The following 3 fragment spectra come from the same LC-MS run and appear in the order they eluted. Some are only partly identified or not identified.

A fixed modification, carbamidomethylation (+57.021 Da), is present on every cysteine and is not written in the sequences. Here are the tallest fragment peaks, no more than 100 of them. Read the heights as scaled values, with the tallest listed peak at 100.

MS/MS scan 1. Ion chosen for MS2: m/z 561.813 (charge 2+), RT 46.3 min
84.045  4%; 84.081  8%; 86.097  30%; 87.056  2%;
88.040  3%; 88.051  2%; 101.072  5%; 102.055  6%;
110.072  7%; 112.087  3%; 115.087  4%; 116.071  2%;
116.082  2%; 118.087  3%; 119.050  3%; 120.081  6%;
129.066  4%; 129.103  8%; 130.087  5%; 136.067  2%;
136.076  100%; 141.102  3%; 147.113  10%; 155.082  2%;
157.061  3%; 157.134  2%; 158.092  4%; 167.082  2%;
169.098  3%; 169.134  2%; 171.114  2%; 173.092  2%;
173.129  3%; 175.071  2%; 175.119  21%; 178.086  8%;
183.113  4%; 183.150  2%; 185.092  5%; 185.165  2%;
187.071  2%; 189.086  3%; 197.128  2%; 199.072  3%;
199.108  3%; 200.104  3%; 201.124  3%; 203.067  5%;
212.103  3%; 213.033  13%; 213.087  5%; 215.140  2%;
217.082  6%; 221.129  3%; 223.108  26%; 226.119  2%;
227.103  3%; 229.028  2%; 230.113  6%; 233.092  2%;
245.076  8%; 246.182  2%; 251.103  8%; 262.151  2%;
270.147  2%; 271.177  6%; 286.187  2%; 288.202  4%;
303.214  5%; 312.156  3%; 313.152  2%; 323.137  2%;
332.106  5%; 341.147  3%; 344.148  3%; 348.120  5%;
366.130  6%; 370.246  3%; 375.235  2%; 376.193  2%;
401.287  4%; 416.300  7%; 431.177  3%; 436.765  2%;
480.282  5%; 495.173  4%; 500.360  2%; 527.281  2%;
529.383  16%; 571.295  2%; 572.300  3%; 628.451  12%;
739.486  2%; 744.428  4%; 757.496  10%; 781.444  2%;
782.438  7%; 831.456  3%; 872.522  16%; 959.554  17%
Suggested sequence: unknown

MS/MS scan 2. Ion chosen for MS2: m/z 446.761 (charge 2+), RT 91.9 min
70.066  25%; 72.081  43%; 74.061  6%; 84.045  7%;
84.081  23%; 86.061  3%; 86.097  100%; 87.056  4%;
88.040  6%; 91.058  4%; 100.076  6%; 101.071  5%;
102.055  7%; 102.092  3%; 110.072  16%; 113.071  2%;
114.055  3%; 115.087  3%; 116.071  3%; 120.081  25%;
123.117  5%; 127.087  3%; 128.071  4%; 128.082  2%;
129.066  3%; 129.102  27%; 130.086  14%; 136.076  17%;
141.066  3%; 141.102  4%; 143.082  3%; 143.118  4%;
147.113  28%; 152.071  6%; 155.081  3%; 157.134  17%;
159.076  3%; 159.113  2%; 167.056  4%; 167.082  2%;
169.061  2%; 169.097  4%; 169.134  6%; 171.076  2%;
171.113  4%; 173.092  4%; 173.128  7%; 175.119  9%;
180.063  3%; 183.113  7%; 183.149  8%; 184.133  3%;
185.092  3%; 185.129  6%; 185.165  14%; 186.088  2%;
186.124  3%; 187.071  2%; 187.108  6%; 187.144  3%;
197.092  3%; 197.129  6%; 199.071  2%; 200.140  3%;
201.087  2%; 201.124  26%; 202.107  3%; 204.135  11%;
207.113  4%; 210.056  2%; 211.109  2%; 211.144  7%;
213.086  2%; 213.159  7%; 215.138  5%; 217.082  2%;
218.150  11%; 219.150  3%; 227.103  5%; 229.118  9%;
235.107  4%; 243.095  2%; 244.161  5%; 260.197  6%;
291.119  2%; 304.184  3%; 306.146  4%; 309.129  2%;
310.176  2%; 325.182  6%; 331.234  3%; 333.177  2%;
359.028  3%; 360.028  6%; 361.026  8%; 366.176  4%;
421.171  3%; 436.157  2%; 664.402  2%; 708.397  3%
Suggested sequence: no confident match

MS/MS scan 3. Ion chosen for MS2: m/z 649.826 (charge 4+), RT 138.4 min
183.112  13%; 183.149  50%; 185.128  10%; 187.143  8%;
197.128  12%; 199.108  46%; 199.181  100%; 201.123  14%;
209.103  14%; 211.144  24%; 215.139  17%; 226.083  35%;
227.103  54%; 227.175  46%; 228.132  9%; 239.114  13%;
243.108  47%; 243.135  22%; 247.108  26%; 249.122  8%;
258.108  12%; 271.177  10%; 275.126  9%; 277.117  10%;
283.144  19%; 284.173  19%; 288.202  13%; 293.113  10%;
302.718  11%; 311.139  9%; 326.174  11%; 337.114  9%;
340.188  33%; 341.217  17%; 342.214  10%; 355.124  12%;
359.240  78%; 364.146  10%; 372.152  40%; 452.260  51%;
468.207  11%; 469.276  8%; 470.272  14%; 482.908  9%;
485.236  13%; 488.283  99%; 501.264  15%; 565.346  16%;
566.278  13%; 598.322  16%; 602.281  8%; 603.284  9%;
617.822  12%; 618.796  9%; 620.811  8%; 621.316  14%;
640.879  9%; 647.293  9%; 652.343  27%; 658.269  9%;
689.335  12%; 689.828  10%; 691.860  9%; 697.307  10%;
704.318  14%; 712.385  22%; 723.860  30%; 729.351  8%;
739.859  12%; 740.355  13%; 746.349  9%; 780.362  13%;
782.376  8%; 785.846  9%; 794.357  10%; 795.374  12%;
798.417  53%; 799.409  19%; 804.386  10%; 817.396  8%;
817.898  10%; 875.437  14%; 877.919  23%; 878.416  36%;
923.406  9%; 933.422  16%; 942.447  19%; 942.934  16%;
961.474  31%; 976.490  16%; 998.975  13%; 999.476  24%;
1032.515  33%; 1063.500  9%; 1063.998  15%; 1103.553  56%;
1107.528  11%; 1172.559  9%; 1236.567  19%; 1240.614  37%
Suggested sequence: no confident match
A peptide near this m/z would explain some peaks: LLNQELEFETHHAAYFYEAIR (4+, m/z 649.32): b2 227.175, y2 288.202, b3 341.217, y3 359.240, b4 469.276, y4 488.283, b5 598.322, y6 798.417, y7 961.474, y8 1032.515, y9 1103.553, y10 1240.614

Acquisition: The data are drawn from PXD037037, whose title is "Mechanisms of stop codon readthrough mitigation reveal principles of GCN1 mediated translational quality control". Organisms in this study: Caenorhabditis elegans and Homo sapiens. Digested with trypsin. Measured on Q Exactive HF (HCD).